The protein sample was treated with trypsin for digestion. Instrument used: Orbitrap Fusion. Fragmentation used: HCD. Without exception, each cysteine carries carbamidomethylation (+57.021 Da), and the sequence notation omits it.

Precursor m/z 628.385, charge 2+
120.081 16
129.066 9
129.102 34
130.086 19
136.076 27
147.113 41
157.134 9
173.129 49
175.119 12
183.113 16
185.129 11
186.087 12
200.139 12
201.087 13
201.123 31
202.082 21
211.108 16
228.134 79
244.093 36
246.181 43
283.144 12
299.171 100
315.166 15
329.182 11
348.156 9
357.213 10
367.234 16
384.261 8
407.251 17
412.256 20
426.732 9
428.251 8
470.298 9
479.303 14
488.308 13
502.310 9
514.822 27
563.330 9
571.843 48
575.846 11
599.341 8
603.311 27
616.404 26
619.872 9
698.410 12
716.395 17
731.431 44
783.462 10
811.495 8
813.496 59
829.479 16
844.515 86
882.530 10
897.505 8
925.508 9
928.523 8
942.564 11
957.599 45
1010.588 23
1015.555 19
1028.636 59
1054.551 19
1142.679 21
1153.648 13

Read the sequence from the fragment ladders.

With m/z 628.385 and charge 2+, the precursor has a neutral mass of 1254.755 Da.

y ions, from the C-terminus, starting at water plus a proton (19.018):
y1 147.113: +128.095 = K
y2 246.181: +99.068 = V
y4 488.308: +242.127 = a mass that would fit E + L/I, or K + N
y5 616.404: +128.096 = K
y6 731.431: +115.027 = D
y7 844.515: +113.084 = L/I
y8 957.599: +113.084 = L/I
y9 1028.636: +71.037 = A
y10 1142.679: +114.043 = N
Gap from the last y ion to MH+: 113.08 = L/I

Take a proton (1.007) as the start and read the b series from the N-terminus:
b2 228.134: +227.127 = a mass that would fit A + R, or L/I + N, or Q + V
b3 299.171: +71.037 = A
b4 412.256: +113.085 = L/I
b ion 1010.588: +598.332 = a gap (residues unknown)
MH+ - H2O - last b ion: 227.16 = a mass that would fit K + V

These singly charged ions give only part of the sequence: LNALLDK{242.127}VK. I and L are not distinguished.

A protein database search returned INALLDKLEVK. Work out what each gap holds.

LE weighs 242.127, for the gap of 242.127.
Total: 1254.755 Da calculated, 1254.755 Da from the precursor.

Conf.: near certain
Interpreted peaks: 299.171 [b3] | 844.515 [y7] | 228.134 [b2] | 1028.636 [y9] | 571.843 [y10(2+)] | 957.599 [y8] | 731.431 [y6] | 246.181 [y2] | 147.113 [y1] | 129.102 [y1-H2O] | 514.822 [y9(2+)] | 616.404 [y5] | 1010.588 [b9] | 1142.679 [y10] | 412.256 [b4] | 130.086 [y1-NH3] | 211.108 [b2-NH3] | 479.303 [y8(2+)] | 488.308 [y4] | 186.087 [internal NA] | 200.139 [a2] | 185.129 [internal AL] | 357.213 [y3-H2O] | 157.134 [internal AL-CO] | 563.330 [y10-NH3(2+)] | 619.872 [parent-NH3(2+)] | 470.298 [y4-H2O] | 384.261 [a4]
Further peaks fit a co-eluting peptide: SNILLIGPTGSGK [z=2] - 202.082 [b2] | 315.166 [b3] | 428.251 [b4] | 603.311 [y7] | 716.395 [y8] | 829.479 [y9] | 942.564 [y10]